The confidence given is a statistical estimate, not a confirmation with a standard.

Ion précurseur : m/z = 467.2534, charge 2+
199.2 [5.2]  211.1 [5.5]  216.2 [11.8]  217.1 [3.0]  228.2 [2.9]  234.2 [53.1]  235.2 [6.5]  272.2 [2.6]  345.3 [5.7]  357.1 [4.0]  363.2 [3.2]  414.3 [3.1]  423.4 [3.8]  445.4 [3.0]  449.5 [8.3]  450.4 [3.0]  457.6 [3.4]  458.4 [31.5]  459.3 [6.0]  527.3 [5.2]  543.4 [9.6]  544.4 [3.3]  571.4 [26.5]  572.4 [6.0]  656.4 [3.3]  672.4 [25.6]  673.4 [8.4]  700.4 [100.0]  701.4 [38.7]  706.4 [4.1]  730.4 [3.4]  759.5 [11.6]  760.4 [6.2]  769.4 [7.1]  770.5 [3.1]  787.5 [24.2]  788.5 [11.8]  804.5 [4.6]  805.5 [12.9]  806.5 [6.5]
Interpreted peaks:
| m/z | ion |
|---|---|
| 211.1 | b2-NH3 |
| 216.2 | y2-H2O |
| 228.2 | b2 |
| 234.2 | y2 |
| 345.3 | y3-H2O |
| 357.1 | b3 |
| 363.2 | y3 |
| 458.4 | prec-H2O++ |
| 543.4 | a5 |
| 571.4 | b5 |
| 572.4 | b5 13C |
| 672.4 | a6 |
| 700.4 | b6 |
| 701.4 | b6 13C |
| 706.4 | y6 |
| 759.5 | a7 |
| 769.4 | b7-H2O |
| 787.5 | b7 |
| 788.5 | b7 13C |
First choice: ARETLESK
Conf.: 99%
Modified residues: none | Elemental formula: C38H68N12O15 | Calculated monoisotopic mass: 932.4927 Da | Backbone bonds with an ion: 5 of 7 | Precursor neutral mass: 932.492 Da | Order taken from the database: A1-R2, T4-L5

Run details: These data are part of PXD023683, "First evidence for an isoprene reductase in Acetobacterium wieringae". Conditions of this sample: organism: enrichment culture (Acetobacterium wieringae and Comamonas sp.); material: cells; medium: H2/bicarbonate minimal medium; treatment: no isoprene; time: 10 days. The proteins underwent trypsin digestion. Peptides were fragmented with HCD and the spectra were recorded on Orbitrap Fusion Lumos. Expect fragment mass errors of up to 0.5 m/z.